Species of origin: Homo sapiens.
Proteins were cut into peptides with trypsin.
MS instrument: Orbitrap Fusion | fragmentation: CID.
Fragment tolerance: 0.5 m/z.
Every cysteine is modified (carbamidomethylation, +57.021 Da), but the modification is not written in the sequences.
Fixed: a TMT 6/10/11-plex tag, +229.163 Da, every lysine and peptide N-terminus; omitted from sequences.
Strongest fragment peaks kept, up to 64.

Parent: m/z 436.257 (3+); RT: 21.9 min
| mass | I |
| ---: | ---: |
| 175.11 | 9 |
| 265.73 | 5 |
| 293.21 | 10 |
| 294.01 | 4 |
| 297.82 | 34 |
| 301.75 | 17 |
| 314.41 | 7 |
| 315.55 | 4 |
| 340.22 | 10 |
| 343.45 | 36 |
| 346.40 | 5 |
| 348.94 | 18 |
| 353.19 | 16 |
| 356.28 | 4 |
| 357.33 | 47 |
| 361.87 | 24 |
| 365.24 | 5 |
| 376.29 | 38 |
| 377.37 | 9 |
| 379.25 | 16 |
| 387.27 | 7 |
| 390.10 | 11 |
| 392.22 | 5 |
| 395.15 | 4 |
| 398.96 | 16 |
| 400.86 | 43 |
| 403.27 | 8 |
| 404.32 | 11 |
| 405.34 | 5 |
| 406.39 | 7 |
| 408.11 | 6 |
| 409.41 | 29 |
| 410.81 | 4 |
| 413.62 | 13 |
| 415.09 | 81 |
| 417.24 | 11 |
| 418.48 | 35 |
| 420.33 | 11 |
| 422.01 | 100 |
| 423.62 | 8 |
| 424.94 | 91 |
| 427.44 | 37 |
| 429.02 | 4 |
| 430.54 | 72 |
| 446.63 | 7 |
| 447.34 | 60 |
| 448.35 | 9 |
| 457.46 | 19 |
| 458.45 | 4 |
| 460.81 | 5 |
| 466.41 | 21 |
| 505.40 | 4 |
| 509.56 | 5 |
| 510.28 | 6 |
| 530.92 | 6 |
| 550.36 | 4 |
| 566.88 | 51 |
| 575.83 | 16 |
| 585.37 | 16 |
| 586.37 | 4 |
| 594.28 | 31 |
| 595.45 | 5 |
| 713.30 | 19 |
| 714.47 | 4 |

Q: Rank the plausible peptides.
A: LNQQM(ox)AK
Assignment confidence: very strong

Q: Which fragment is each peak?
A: {"376.29": "y1", "447.34": "y2", "594.28": "y3", "297.82": "y3²⁺", "361.87": "y4²⁺", "343.45": "b1", "585.37": "b3", "713.30": "b4", "357.33": "b4²⁺", "466.41": "b6²⁺", "422.01": "b5-H2O²⁺", "457.46": "b2 or b6-H2O²⁺", "430.54": "parent-H2O³⁺", "377.37": "y1 isotope", "448.35": "y2 isotope", "586.37": "b3 isotope", "595.45": "y3 isotope", "714.47": "b4 isotope"}

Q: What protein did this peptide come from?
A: Signal recognition particle subunit SRP54 (SRP54, P61011), residues 458 to 464.

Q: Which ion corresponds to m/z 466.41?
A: m/z: 466.41 | Ion: b6²⁺ | Description: the first 6 residues (LNQQMA), charge 2+